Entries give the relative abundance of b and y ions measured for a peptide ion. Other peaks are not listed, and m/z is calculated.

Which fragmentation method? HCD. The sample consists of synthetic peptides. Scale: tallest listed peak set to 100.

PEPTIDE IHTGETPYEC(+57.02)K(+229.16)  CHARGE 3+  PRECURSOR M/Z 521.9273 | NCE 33
251.15 Th / 17 <b2>; 268.66 Th / 20 <y2++>; 320.16 Th / 3 <b6++>; 333.18 Th / 3 <y3++>; 352.20 Th / 5 <b3>; 368.68 Th / 12 <b7++>; 376.28 Th / 55 <y1>; 409.22 Th / 2 <b4>; 414.71 Th / 2 <y4++>; 450.22 Th / 2 <b8++>
463.24 Th / 19 <y5++>; 513.76 Th / 2 <y6++>; 514.74 Th / 1 <b9++>; 536.31 Th / 100 <y2>; 538.26 Th / 9 <b5>; 639.31 Th / 56 <b6>; 665.35 Th / 62 <y3>; 736.36 Th / 2 <b7>; 828.41 Th / 12 <y4>; 899.43 Th / 11 <b8>
925.47 Th / 2 <y5>; 1028.47 Th / 4 <b9>

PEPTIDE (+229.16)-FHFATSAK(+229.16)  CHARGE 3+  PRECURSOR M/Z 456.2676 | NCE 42
257.65 Th / 26 <b2++>; 331.19 Th / 9 <b3++>; 366.71 Th / 2 <b4++>; 376.28 Th / 31 <y1>; 377.24 Th / 61 <b1>; 447.31 Th / 25 <y2>; 514.30 Th / 100 <b2>; 534.34 Th / 27 <y3>; 635.39 Th / 18 <y4>; 661.37 Th / 5 <b3>
706.43 Th / 7 <y5>; 732.40 Th / 2 <b4>

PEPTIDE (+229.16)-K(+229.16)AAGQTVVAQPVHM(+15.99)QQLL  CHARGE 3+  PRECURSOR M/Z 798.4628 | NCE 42
132.10 Th / 3 <y1>; 245.19 Th / 2 <y2>; 294.22 Th / 5 <b1++>; 329.74 Th / 7 <b2++>; 365.25 Th / 10 <b3++>; 393.77 Th / 10 <b4++>; 457.79 Th / 50 <b5++>; 508.32 Th / 100 <b6++>; 557.85 Th / 91 <b7++>; 587.43 Th / 9 <b1>
607.39 Th / 63 <b8++>; 642.91 Th / 39 <b9++>; 658.47 Th / 4 <b2>; 706.93 Th / 27 <b10++>; 729.50 Th / 4 <b3>; 786.52 Th / 3 <b4>; 805.00 Th / 2 <b12++>; 914.58 Th / 6 <b5>; 1015.63 Th / 6 <b6>; 1114.70 Th / 6 <b7>
1213.77 Th / 4 <b8>; 1284.80 Th / 5 <b9>; 1412.86 Th / 2 <b10>

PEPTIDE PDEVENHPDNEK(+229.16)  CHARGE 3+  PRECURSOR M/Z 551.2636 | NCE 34
213.09 Th / 38 <b2>; 342.13 Th / 21 <b3>; 376.28 Th / 20 <y1>; 416.22 Th / 14 <y5++>; 484.75 Th / 14 <y6++>; 505.32 Th / 11 <y2>; 541.78 Th / 6 <y7++>; 606.30 Th / 8 <y8++>; 619.36 Th / 30 <y3>; 655.83 Th / 10 <y9++>
720.35 Th / 9 <y10++>; 734.39 Th / 23 <y4>; 777.87 Th / 27 <y11++>; 821.34 Th / 8 <b7>; 831.44 Th / 100 <y5>

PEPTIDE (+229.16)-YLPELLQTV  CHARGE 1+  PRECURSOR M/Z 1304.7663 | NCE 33
347.19 Th / 2 <y3>; 393.23 Th / 72 <b1>; 506.32 Th / 100 <b2>; 603.37 Th / 3 <b3>; 732.41 Th / 54 <b4>; 799.46 Th / 12 <y7>; 845.50 Th / 53 <b5>; 912.54 Th / 3 <y8>; 958.58 Th / 36 <b6>; 1086.64 Th / 22 <b7>
1187.69 Th / 7 <b8>

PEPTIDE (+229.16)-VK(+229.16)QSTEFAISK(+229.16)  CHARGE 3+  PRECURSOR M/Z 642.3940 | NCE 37
288.70 Th / 2 <y3++>; 329.24 Th / 12 <b1>; 343.75 Th / 11 <b2++>; 376.28 Th / 25 <y1>; 407.78 Th / 17 <b3++>; 451.30 Th / 22 <b4++>; 463.31 Th / 81 <y2>; 501.82 Th / 25 <b5++>; 566.34 Th / 100 <b6++>; 576.39 Th / 47 <y3>
639.88 Th / 79 <b7++>; 647.43 Th / 46 <y4>; 675.40 Th / 87 <b8++>; 686.50 Th / 3 <b2>; 731.94 Th / 20 <b9++>; 775.45 Th / 7 <b10++>; 794.50 Th / 24 <y5>; 798.97 Th / 16 <y10++>; 814.56 Th / 2 <b3>; 901.59 Th / 2 <b4>
923.54 Th / 10 <y6>; 1002.63 Th / 2 <b5>; 1024.59 Th / 6 <y7>; 1111.62 Th / 5 <y8>; 1131.68 Th / 5 <b6>; 1239.68 Th / 3 <y9>; 1278.75 Th / 3 <b7>; 1349.78 Th / 4 <b8>; 1462.87 Th / 3 <b9>

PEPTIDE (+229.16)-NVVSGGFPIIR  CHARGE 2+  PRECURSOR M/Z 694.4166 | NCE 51
175.12 Th / 57 <y1>; 288.20 Th / 7 <y2>; 344.21 Th / 100 <b1>; 401.29 Th / 1 <y3>; 443.28 Th / 59 <b2>; 498.34 Th / 11 <y4>; 542.35 Th / 28 <b3>; 629.38 Th / 14 <b4>; 645.41 Th / 1 <y5>; 686.40 Th / 18 <b5>
702.43 Th / 1 <y6>; 743.42 Th / 43 <b6>; 759.45 Th / 2 <y7>; 846.48 Th / 3 <y8>; 890.49 Th / 5 <b7>; 945.55 Th / 2 <y9>

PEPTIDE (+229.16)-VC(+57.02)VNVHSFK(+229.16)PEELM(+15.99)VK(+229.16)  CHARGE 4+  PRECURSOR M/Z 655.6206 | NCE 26
311.69 Th / 7 <y3++>; 329.24 Th / 3 <b1>; 368.24 Th / 5 <y4++>; 376.28 Th / 30 <y1>; 469.76 Th / 77 <b6++>; 475.34 Th / 27 <y2>; 489.27 Th / 9 <b2>; 510.63 Th / 100 <b9+++>; 513.27 Th / 49 <b7++>; 542.98 Th / 3 <b10+++>
545.80 Th / 13 <y7++>; 561.32 Th / 3 <y10+++>; 585.99 Th / 26 <b11+++>; 586.81 Th / 6 <b8++>; 588.34 Th / 8 <b3>; 607.01 Th / 68 <y11+++>; 622.38 Th / 19 <y3>; 629.01 Th / 34 <b12+++>; 666.70 Th / 40 <b13+++>; 678.05 Th / 2 <y13+++>
702.38 Th / 42 <b4>; 715.71 Th / 36 <b14+++>; 724.43 Th / 21 <y8++>; 735.46 Th / 8 <y4>; 748.74 Th / 12 <b15+++>; 764.41 Th / 3 <y15+++>; 765.44 Th / 18 <b9++>; 797.97 Th / 37 <y9++>; 801.45 Th / 59 <b5>; 841.48 Th / 98 <y10++>
864.51 Th / 5 <y5>; 910.01 Th / 29 <y11++>; 938.51 Th / 2 <b6>; 943.01 Th / 6 <b12++>; 959.55 Th / 2 <y12++>; 999.55 Th / 5 <b13++>; 1016.57 Th / 1 <y13++>; 1090.60 Th / 16 <y7>

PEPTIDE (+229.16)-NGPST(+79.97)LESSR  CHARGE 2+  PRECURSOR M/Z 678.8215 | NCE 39
175.12 Th / 100 <y1>; 262.15 Th / 21 <y2>; 344.21 Th / 75 <b1>; 349.18 Th / 86 <y3>; 401.23 Th / 65 <b2>; 478.23 Th / 19 <y4>; 498.29 Th / 10 <b3>; 585.32 Th / 22 <b4>; 591.31 Th / 53 <y5>

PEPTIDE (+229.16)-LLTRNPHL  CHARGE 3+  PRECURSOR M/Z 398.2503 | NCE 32
132.10 Th / 14 <y1>; 269.16 Th / 13 <y2>; 343.25 Th / 24 <b1>; 357.25 Th / 37 <b4++>; 366.21 Th / 5 <y3>; 369.21 Th / 1 <y6++>; 414.27 Th / 83 <b5++>; 425.75 Th / 2 <y7++>; 456.34 Th / 16 <b2>; 462.80 Th / 100 <b6++>
531.32 Th / 43 <b7++>; 557.39 Th / 7 <b3>; 713.49 Th / 3 <b4>; 737.41 Th / 3 <y6>; 827.53 Th / 4 <b5>; 850.49 Th / 2 <y7>; 924.58 Th / 3 <b6>

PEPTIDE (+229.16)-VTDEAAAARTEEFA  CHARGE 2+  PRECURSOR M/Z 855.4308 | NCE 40
237.12 Th / 19 <y2>; 329.24 Th / 74 <b1>; 430.29 Th / 23 <b2>; 545.31 Th / 100 <b3>; 557.81 Th / 16 <b9++>; 672.85 Th / 11 <b11++>; 674.36 Th / 56 <b4>; 737.37 Th / 21 <b12++>; 745.39 Th / 61 <b5>; 752.36 Th / 13 <y6>
816.43 Th / 75 <b6>; 823.39 Th / 9 <y7>; 887.47 Th / 58 <b7>; 894.43 Th / 10 <y8>; 958.50 Th / 28 <b8>; 965.47 Th / 20 <y9>; 1036.51 Th / 34 <y10>; 1165.55 Th / 68 <y11>; 1280.58 Th / 12 <y12>; 1381.62 Th / 31 <y13>

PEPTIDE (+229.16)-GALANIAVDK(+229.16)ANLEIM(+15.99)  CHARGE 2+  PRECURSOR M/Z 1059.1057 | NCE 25
166.05 Th / 1 <y1>; 279.14 Th / 4 <y2>; 287.19 Th / 2 <b1>; 358.23 Th / 4 <b2>; 471.31 Th / 8 <b3>; 521.26 Th / 2 <y4>; 542.35 Th / 10 <b4>; 635.31 Th / 2 <y5>; 656.39 Th / 9 <b5>; 706.44 Th / 6 <b10++>
741.96 Th / 8 <b11++>; 769.48 Th / 16 <b6>; 798.98 Th / 13 <b12++>; 840.51 Th / 7 <b7>; 855.52 Th / 26 <b13++>; 920.04 Th / 63 <b14++>; 939.58 Th / 7 <b8>; 976.58 Th / 100 <b15++>; 1054.61 Th / 22 <b9>; 1063.60 Th / 17 <y7>
1178.63 Th / 5 <y8>; 1277.70 Th / 2 <y9>; 1348.73 Th / 4 <y10>

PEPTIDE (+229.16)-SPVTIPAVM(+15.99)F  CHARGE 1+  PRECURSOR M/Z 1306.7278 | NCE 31
166.09 Th / 1 <y1>; 313.12 Th / 6 <y2>; 317.20 Th / 18 <b1>; 412.19 Th / 4 <y3>; 513.32 Th / 19 <b3>; 580.28 Th / 28 <y5>; 614.37 Th / 100 <b4>; 693.36 Th / 2 <y6>; 727.46 Th / 98 <b5>; 824.51 Th / 5 <b6>
895.55 Th / 18 <b7>; 990.53 Th / 1 <y9>; 994.61 Th / 16 <b8>; 1141.65 Th / 2 <b9>